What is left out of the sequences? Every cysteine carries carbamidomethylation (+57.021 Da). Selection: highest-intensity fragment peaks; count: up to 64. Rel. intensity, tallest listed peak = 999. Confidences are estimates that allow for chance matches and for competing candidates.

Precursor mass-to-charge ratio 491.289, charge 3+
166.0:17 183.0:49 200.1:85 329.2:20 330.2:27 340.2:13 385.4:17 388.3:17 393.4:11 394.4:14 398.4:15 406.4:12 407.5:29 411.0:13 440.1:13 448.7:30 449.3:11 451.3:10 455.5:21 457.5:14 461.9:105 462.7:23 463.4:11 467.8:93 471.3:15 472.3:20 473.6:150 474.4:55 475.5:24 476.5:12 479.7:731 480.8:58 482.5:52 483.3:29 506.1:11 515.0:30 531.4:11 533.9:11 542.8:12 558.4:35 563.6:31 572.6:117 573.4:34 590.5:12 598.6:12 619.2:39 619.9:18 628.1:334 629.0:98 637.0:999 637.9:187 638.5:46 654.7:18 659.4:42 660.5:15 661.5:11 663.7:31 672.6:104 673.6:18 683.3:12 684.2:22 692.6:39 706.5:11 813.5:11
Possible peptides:
  AQEDKLQTAVLKK	confident
Share of listed intensity explained: 48%; Cleavages seen: 7 of 12; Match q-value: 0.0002; From protein: Caldesmon (CALD1, Q05682); Position in protein: 423-435; Protein's organism: Homo sapiens; Observed mass: 1470.845 Da; Order not shown by the fragments: K5-Q7, A9-K12
Fragment assignments:
* 183.0 = b2-NH3
* 200.1 = b2
* 330.2 = y6²⁺
* 407.5 = b7²⁺
* 461.9 = y12-H2O³⁺
* 467.8 = y12³⁺
* 515.0 = y9²⁺
* 558.4 = y5
* 572.6 = y10²⁺
* 628.1 = y11-H2O²⁺
* 637.0 = y11²⁺
* 659.4 = y6
* 660.5 = y6 iso1
* 663.7 = b12²⁺

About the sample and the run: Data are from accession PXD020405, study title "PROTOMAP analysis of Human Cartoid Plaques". Material from Homo sapiens was analysed. Conditions of this sample: material: carotid atherosclerotic plaque tissue; clinical group: carotid atherosclerosis; method: SDS-PAGE in-gel tryptic digest, label-free LC-MS/MS; fraction: gel band 4. Proteins were digested with trypsin. For these spectra the fragmentation method was CID. Fragments were measured at unit resolution, so match them within 0.5 m/z.